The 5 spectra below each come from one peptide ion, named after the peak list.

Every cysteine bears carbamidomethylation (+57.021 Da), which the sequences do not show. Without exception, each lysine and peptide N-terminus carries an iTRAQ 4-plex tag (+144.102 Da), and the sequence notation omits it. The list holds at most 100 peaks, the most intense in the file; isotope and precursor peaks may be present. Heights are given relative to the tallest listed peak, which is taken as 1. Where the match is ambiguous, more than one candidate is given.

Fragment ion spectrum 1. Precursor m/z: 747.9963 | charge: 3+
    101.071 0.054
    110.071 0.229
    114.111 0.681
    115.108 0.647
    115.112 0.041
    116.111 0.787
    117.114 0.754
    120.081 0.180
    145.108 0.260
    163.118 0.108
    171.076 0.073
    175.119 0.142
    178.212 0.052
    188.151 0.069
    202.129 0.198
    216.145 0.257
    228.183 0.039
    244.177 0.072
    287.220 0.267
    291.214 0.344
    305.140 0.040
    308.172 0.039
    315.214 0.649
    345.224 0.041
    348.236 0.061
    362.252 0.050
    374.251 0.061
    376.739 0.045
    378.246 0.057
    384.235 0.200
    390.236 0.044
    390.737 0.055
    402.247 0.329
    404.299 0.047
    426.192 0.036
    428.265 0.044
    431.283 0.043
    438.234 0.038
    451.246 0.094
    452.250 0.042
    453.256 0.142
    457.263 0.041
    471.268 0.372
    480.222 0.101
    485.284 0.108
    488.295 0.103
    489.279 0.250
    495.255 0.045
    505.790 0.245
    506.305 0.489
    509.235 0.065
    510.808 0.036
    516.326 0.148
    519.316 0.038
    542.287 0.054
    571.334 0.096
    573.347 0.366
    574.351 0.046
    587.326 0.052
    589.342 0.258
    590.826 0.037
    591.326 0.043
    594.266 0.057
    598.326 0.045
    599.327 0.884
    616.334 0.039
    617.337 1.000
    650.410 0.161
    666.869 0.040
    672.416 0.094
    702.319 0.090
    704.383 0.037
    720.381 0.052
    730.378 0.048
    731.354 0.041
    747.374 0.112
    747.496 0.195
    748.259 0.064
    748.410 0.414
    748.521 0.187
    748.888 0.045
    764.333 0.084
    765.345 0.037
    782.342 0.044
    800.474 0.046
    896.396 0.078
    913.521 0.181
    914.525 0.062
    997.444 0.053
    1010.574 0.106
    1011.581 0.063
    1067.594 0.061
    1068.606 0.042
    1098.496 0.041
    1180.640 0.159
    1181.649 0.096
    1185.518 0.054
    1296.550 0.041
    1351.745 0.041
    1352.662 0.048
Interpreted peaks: 175.12: y1, 542.29: y4, 702.32: y5, 896.40: y7, 997.44: y8, 1098.50: y9, 1185.52: y10, 308.17: b1, 480.22: b3, 594.27: b5, 782.34: b7, 426.19: y3-NH3, 1296.55: y11-NH3, 764.33: b7-H2O, 101.07: imm Q, 110.07: imm H, 120.08: imm F, 145.11: whole tag, 114.11: reporter, 115.11: reporter, 115.11: reporter, 116.11: reporter, 117.11: reporter
ID: YGDGGSTFQSTTGHCVHMR [strong]
Mods: only the fixed ones
Formula: C90[13C]3H140N29[15N]O31S2
Error: -6.4 ppm
Backbone bonds with an ion: 11 of 18
Protein's organism: Mus musculus

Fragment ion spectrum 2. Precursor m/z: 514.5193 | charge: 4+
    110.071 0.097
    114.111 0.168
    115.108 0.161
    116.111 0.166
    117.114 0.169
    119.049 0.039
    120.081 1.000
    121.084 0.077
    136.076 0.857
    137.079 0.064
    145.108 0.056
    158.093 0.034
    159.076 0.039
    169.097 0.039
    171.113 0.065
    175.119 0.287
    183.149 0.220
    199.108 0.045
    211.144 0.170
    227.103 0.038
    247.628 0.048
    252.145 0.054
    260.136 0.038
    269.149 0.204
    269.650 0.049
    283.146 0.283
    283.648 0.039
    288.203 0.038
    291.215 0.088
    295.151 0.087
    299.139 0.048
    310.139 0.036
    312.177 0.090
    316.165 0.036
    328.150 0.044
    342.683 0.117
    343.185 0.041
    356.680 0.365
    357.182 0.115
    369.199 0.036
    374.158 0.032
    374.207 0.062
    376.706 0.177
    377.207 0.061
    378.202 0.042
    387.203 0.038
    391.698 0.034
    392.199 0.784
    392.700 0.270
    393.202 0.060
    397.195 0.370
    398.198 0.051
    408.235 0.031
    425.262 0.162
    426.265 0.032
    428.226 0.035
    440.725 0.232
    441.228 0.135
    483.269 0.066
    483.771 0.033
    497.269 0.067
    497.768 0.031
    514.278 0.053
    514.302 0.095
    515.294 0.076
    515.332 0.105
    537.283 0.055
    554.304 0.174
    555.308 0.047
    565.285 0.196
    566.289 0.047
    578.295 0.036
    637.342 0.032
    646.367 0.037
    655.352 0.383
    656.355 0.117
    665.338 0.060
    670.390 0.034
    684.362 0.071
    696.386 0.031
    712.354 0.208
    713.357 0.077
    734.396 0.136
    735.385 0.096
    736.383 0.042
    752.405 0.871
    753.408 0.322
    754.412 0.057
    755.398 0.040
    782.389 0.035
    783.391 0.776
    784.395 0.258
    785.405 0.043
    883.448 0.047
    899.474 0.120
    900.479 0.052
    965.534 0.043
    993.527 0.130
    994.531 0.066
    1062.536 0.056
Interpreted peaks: 175.12: y1, 312.18: y2, 425.26: y3, 554.30: y4, 655.35: y5, 752.41: y6, 376.71: y6^2, 899.47: y7, 1062.54: y8, 260.14: b1, 397.20: b2, 247.63: b3^2, 565.29: b4, 283.15: b4^2, 712.35: b5, 356.68: b5^2, 783.39: b6, 392.20: b6^2, 440.73: b7^2, 993.53: b8, 497.27: b8^2, 158.09: y1-NH3, 295.15: y2-NH3, 408.24: y3-NH3, 537.28: y4-NH3, 637.34: y5-H2O, 734.40: y6-H2O, 735.39: y6-NH3, 369.20: a2, 684.36: a5, 755.40: a6, 965.53: a8, 169.10: int. PA, 171.11: int. PT-CO, 183.15: int. PL-CO, 199.11: int. PT, 211.14: int. PL, 310.14: int. PTE-H2O, 316.17: int. PAF, 328.15: int. PTE, 374.21: int. PLY, 387.20: int. PAFA, 578.30: int. PTELH, 110.07: imm H, 120.08: imm F, 136.08: imm Y, 145.11: whole tag, 114.11: reporter, 115.11: reporter, 116.11: reporter, 117.11: reporter, 121.08: imm F+i, 137.08: imm Y+i, 283.65: b4^2+i, 357.18: b5^2+i, 377.21: y6^2+i, 392.70: b6^2+i, 393.20: b6^2+2i, 398.20: b2+i, 426.27: y3+i, 441.23: b7^2+i, 497.77: b8^2+i, 555.31: y4+i, 566.29: b4+i, 656.36: y5+i, 713.36: b5+i, 736.38: y6-NH3+i, 753.41: y6+i, 754.41: y6+2i, 784.40: b6+i, 785.41: b6+2i, 900.48: y7+i, 994.53: b8+i
ID: DHPAFAPLYFPTELHR [very strong]
Mods: only the fixed ones
Formula: C95[13C]3H139N24[15N]O24
Error: -0.7 ppm
Backbone bonds with an ion: 15 of 15
Protein's organism: Mus musculus

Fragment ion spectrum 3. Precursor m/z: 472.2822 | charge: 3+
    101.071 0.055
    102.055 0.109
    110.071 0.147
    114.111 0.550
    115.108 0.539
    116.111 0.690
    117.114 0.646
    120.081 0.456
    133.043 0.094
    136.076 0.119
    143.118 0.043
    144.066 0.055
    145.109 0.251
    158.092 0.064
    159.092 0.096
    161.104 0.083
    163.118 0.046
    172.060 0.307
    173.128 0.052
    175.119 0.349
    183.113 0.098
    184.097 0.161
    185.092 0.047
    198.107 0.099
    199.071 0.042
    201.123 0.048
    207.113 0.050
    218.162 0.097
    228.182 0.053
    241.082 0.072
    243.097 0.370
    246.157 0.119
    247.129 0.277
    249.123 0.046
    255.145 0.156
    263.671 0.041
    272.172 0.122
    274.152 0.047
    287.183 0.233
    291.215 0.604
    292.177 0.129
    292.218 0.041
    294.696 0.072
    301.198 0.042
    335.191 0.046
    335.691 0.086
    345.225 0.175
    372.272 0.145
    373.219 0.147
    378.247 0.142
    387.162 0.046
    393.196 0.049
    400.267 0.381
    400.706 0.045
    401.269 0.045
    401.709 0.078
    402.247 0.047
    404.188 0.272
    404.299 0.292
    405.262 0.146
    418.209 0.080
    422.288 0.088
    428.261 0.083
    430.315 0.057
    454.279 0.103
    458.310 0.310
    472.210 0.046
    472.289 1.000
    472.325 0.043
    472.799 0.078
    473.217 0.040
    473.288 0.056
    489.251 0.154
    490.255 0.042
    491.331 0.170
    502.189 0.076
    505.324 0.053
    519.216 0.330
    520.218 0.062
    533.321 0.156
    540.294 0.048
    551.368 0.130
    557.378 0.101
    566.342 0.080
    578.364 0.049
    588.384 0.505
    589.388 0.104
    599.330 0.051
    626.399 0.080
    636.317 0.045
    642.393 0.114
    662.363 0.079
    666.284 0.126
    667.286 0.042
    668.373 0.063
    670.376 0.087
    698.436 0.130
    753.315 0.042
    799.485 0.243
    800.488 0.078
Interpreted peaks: 175.12: y1, 272.17: y2, 373.22: y3, 642.39: y6, 246.16: b1, 345.23: b2, 458.31: b3, 557.38: b4, 158.09: y1-NH3, 255.15: y2-NH3, 454.28: y4-H2O, 626.40: b5-H2O, 218.16: a1, 430.32: a3, 102.06: imm E, 145.11: whole tag, 114.11: reporter, 115.11: reporter, 116.11: reporter, 117.11: reporter
ID: TVLVSEGIVTPR [very strong]
Mods: only the fixed ones
Formula: C60[13C]3H111N16[15N]O19
Error: -4.6 ppm
Backbone bonds with an ion: 8 of 11
Protein's organism: Mus musculus

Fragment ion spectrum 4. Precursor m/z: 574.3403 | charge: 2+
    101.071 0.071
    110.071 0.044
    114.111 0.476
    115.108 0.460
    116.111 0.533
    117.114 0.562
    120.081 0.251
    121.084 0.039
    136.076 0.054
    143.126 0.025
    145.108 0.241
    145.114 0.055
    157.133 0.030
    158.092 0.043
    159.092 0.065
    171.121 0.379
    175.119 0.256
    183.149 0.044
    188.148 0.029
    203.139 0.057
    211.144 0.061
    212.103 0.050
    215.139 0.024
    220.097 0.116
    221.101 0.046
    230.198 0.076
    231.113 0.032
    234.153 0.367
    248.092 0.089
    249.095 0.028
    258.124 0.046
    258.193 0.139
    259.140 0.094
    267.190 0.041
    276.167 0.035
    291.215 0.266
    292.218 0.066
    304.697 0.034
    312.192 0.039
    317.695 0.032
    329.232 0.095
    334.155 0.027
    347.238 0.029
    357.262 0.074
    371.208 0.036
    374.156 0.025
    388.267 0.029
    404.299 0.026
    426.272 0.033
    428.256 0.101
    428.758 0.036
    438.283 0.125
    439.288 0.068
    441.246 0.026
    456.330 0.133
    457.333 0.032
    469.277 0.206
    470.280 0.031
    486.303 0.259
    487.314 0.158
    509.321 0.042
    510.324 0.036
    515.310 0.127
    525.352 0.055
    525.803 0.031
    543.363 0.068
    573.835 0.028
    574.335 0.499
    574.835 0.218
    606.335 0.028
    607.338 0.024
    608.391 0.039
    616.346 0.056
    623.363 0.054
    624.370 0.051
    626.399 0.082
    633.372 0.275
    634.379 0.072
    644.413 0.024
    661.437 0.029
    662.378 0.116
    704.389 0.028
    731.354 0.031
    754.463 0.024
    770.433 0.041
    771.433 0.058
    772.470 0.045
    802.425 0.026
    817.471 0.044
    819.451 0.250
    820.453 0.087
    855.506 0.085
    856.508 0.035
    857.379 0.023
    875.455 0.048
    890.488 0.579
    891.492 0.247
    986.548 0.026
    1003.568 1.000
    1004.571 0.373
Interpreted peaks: 175.12: y1, 276.17: y2, 486.30: y4, 633.37: y5, 819.45: y6, 890.49: y7, 258.19: b1, 329.23: b2, 515.31: b3, 662.38: b4, 158.09: y1-NH3, 259.14: y2-NH3, 469.28: y4-NH3, 616.35: y5-NH3, 802.43: y6-NH3, 230.20: a1, 487.31: a3, 634.38: a4, 312.19: int. PLT, 120.08: imm F, 159.09: imm W, 145.11: whole tag, 114.11: reporter, 115.11: reporter, 116.11: reporter, 117.11: reporter, 121.08: imm F+i, 470.28: y4-NH3+i, 820.45: y6+i, 891.49: y7+i
ID: LAWFPLTR [very strong]
Mods: only the fixed ones
Formula: C54[13C]3H86N13[15N]O11
Error: -1.0 ppm
Backbone bonds with an ion: 6 of 7
Protein's organism: Mus musculus

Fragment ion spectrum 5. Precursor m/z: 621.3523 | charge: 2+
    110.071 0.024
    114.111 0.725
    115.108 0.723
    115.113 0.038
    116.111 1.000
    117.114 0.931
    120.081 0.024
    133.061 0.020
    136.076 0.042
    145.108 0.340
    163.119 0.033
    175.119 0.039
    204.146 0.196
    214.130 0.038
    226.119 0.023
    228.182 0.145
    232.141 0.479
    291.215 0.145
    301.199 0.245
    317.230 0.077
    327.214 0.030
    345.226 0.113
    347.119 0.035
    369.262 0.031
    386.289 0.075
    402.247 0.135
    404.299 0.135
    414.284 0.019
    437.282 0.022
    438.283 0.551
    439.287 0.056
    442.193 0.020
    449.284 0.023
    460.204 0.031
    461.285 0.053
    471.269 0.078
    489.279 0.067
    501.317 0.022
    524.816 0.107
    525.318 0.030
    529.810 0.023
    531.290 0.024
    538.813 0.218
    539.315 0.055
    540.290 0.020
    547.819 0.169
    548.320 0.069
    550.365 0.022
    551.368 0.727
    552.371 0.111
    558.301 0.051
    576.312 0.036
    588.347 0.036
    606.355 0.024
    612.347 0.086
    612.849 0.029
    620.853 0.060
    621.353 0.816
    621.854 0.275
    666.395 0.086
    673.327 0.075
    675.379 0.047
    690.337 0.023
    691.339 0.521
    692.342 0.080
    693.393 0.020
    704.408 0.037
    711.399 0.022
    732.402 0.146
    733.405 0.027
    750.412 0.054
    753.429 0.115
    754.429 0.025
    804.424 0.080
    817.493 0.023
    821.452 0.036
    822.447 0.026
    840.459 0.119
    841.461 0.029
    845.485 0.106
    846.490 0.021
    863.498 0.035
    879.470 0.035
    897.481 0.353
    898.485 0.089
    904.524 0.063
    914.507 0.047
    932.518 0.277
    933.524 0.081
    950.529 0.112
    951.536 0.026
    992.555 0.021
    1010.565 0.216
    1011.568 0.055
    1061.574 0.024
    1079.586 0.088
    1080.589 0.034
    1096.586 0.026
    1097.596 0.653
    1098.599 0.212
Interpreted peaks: 438.28: y2, 551.37: y3, 666.40: y4, 753.43: y5, 840.46: y6, 897.48: y7, 1010.57: y8, 232.14: b1, 345.23: b2, 402.25: b3, 489.28: b4, 576.31: b5, 691.34: b6, 804.42: b7, 538.81: b8^2, 879.47: y7-H2O, 992.56: y8-H2O, 327.21: b2-H2O, 471.27: b4-H2O, 558.30: b5-H2O, 673.33: b6-H2O, 529.81: b8-H2O^2, 204.15: a1, 317.23: a2, 461.29: a4, 548.32: a5, 612.35: p-H2O^2, 621.35: p^2, 347.12: int. GSSD, 386.29: int. LK, 501.32: int. DLK, 588.35: int. SDLK, 120.08: imm F, 145.11: whole tag, 114.11: reporter, 115.11: reporter, 115.11: reporter, 116.11: reporter, 117.11: reporter, 439.29: y2+i, 539.32: b8^2+i, 552.37: y3+i, 612.85: p-H2O^2+i, 621.85: p^2+i, 692.34: b6+i, 754.43: y5+i, 841.46: y6+i, 898.49: y7+i, 1011.57: y8+i
ID: SLGSSDLKF [very strong]
Mods: only the fixed ones
Formula: C50[13C]6H92N12[15N]2O17
Error: -0.5 ppm
Backbone bonds with an ion: 8 of 8
Protein's organism: Mus musculus

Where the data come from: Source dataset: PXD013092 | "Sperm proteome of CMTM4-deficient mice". The origin of the sample is Mus musculus. Recorded for this sample: material: sperm; itraq mix: Cmtm4 knockout and wild type. Proteins were subjected to digestion with trypsin. These spectra were measured on Q Exactive.